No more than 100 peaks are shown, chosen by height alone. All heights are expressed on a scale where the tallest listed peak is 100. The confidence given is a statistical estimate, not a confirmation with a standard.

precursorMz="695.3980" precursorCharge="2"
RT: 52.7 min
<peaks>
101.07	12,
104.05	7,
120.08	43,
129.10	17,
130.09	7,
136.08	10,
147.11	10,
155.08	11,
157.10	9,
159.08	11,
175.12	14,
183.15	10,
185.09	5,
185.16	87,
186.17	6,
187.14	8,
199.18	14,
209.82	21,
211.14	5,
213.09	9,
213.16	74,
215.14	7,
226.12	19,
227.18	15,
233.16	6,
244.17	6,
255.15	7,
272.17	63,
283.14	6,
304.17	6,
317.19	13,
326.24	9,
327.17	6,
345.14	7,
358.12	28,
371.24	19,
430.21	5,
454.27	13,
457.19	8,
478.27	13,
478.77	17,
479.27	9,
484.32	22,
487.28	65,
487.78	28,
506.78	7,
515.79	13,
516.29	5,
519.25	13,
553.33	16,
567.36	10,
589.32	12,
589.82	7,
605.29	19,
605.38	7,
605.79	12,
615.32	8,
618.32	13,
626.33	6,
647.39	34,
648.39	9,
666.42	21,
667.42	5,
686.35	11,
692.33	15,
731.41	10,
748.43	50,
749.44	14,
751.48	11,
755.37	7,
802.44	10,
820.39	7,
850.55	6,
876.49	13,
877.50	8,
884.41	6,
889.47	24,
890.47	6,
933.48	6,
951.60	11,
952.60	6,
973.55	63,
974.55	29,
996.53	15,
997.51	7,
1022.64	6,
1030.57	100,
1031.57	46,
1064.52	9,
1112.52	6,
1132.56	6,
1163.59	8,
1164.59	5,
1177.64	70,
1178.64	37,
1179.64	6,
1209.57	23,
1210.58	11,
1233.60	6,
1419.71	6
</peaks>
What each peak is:
175.12 y1 +R
272.17 y2 +P
371.24 y3 +V
484.32 y4 +L
647.39 y5 +Y
748.43 y6 +T
973.55 y8 +PQ
487.28 y8²⁺
1030.57 y9 +G
515.79 y9²⁺
1177.64 y10 +F
589.32 y10²⁺
213.16 b2 +VL
255.15 y2-NH3
731.41 y6-NH3
478.27 y8-H2O²⁺
478.77 y8-NH3²⁺
506.78 y9-H2O²⁺
185.16 a2
155.08 internal GP
226.12 internal PQ
283.14 internal GPQ
327.17 internal PQT
430.21 internal FGPQ
101.07 imm Q
120.08 imm F
136.08 imm Y
186.17 a2+i
479.27 y8-NH3²⁺+i
487.78 y8²⁺+i
516.29 y9²⁺+i
589.82 y10²⁺+i
648.39 y5+i
749.44 y6+i
974.55 y8+i
1031.57 y9+i
1178.64 y10+i
1179.64 y10+2i
Proposed peptide: VLFGPQTYLVPR
Reliability: 0.99
Molecular formula: C67H104N16O16
Error: -0.1 ppm
Backbone bonds with an ion: 9 of 11
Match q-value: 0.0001
Organism: Synechocystis sp.
Precursor neutral mass: 1388.781 Da
Residues whose order the peaks leave open: V1-L2, P5-Q6
Another precursor seems to contribute: IPGSVLVPLPDIEEGHGIDK [z=3] - y1 147.11, b2 211.14, b5 454.27, y6 626.33, b7 666.42, y7 755.37, y8 884.41, y10 1112.52, y11 1209.57, y13 1419.71

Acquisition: Sample origin: Synechocystis sp. PCC 6803 substr. GT-I. Sample conditions: strain: PCC 6803 substrain GT-I; material: cells; medium: BG-11; setting: turbidostat photobioreactor, artificial day-night light regime, 7% CO2. The digestion used trypsin. Tandem mass spectra were obtained on Q Exactive HF by means of HCD fragmentation.